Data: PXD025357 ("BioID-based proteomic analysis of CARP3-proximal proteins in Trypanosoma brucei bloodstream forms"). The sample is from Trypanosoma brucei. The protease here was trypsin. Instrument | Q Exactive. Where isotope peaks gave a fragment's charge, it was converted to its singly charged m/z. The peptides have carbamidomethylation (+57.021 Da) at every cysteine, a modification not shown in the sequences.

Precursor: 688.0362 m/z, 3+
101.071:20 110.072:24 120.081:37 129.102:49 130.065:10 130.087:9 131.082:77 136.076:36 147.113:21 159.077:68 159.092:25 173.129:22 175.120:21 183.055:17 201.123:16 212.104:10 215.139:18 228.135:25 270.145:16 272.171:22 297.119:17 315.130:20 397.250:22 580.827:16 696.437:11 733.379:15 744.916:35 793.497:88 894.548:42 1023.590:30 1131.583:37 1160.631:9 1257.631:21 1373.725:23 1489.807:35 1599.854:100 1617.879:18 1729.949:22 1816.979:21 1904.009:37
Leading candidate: SASSIQGGLTHETPPLLTPR
Estimated confidence: confident
Modifications: none | Molecular formula: C89H148N26O30 | Theoretical neutral mass: 2061.0855 Da | Error: +0.6 ppm | Matched intensity: 66% | Observed mass: 2061.087 Da
Identified fragments:
175.120  y1+
272.171  y2+
696.437  y6+
793.497  y7+
397.250  y7++
894.548  y8+
1023.590  y9+
1160.631  y10+
580.827  y10++
744.916  y14++
1729.949  y16+
1816.979  y17+
1904.009  y18+
159.077  b2+
1599.854  y15-NH3+
315.130  b4-H2O+
131.082  a2+
173.129  int SI-CO
201.123  int SI
215.139  int LT
228.135  int GGL
101.071  imm(Q)
110.072  imm(H)